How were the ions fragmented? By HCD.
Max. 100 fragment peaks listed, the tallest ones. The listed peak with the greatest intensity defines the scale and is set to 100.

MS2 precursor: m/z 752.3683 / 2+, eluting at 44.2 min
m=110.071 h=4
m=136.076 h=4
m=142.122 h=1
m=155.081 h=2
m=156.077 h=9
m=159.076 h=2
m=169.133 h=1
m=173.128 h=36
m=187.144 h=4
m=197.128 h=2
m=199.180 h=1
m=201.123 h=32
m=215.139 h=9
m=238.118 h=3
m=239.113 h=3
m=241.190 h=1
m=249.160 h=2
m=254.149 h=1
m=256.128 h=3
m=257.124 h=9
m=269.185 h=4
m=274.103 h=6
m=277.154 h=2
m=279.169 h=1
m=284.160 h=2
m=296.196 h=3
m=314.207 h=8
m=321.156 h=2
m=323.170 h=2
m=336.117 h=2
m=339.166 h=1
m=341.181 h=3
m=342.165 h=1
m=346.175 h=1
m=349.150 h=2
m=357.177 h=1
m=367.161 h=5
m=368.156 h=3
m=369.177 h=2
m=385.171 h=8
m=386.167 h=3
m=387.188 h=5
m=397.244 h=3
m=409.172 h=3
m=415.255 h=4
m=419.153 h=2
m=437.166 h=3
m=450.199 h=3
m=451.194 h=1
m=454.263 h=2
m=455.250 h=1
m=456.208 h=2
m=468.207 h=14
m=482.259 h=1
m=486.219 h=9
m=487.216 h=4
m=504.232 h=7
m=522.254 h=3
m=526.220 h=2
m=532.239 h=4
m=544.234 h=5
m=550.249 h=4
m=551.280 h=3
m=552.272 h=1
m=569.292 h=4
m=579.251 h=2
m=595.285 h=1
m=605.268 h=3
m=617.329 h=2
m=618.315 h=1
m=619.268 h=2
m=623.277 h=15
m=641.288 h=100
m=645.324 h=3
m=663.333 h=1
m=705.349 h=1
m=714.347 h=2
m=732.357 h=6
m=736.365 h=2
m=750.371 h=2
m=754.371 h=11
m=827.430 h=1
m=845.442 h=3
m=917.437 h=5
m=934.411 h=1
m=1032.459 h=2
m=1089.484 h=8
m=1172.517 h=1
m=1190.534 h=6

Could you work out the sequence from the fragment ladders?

The precursor m/z of 752.3683 at charge 2+ translates to a neutral mass of 1502.722 Da.

y-ion ladder, read starting at the C-terminus, from H2O plus a proton (19.018):
y1 156.077: +137.059 = H
y2 257.124: +101.047 = T
y3 386.167: +129.043 = E
y4 487.216: +101.049 = T
y5 544.234: +57.018 = G
y6 641.288: +97.054 = P
y7 754.371: +113.083 = L/I
y8 917.437: +163.066 = Y
y9 1032.459: +115.022 = D
y10 1089.484: +57.025 = G
y11 1190.534: +101.050 = T
Delta (MH+ - last y): 313.20 = residues not identified by this step

b ions in order from the N-terminus, measured from a proton (1.007):
b2 201.123: +200.116 = a gap consistent with L/I + S, or T + V
b3 314.207: +113.084 = L/I
b4 415.255: +101.048 = T
b? 750.371: +335.116 = residues not identified by this step

Putting the steps together: [200.116]LTGDYLPGTETH. This is not a full sequence. Read L as L or I.

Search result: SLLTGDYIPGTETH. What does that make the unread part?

SL accounts for the 200.116 gap (calc. 200.116).
Its calculated mass is 1502.725 Da, and the precursor gives 1502.722.

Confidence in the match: 99%
Annotation:
110.071: imm(H)
136.076: imm(Y)
155.081: internal PG
156.077: y1
159.076: internal TG
173.128: a2
187.144: internal LT-CO
197.128: internal LT-H2O
201.123: b2
215.139: internal LT
238.118: internal PGT-H2O
239.113: y2-H2O
249.160: internal YI-CO
256.128: internal PGT
257.124: y2
274.103: internal TGD
277.154: internal YI
296.196: b3-H2O
314.207: b3
336.117: internal GDY
368.156: y3-H2O
385.171: internal PGTE
386.167: y3
387.188: internal LTGD
397.244: b4-H2O
415.255: b4
437.166: internal TGDY
454.263: b5-H2O
486.219: internal PGTET
487.216: y4
526.220: y5-H2O
544.234: y5
569.292: b6-H2O
623.277: y6-H2O
641.288: y6
732.357: b7-H2O
736.365: y7-H2O
750.371: b7
754.371: y7
845.442: b8-H2O
917.437: y8
1032.459: y9
1089.484: y10
1172.517: y11-H2O
1190.534: y11